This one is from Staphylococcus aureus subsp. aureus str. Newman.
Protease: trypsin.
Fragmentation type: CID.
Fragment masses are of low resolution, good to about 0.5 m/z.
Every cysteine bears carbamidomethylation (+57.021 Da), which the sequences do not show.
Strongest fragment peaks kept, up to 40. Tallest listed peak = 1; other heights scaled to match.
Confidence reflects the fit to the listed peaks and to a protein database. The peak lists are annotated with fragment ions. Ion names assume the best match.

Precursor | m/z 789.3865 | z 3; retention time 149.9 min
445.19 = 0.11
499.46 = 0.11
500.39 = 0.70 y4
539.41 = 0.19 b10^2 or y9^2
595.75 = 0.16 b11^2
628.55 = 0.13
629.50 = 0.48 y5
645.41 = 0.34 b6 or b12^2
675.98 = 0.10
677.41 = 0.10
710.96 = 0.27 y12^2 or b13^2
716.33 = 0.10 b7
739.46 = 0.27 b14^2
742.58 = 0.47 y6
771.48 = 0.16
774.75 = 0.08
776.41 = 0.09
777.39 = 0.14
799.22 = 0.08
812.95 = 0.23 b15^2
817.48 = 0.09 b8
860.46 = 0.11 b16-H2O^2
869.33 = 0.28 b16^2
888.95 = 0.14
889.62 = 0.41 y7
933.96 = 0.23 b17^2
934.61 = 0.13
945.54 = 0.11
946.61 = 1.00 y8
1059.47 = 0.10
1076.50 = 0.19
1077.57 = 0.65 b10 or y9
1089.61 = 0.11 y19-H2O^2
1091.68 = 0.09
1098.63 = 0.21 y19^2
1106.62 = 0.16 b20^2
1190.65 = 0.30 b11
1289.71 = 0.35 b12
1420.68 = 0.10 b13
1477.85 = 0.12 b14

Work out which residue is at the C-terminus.
Lysine (K)

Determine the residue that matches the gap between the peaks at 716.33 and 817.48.
The separation is 101.15, consistent with threonine (T) at residue mass 101.05.

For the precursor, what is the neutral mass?
The neutral mass is 2365.138 Da, from (m/z − 1.00728) × 3.

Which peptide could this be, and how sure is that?
GISEEEATEMIVMGFIEPFTK(+8.01)
P(correct): 0.99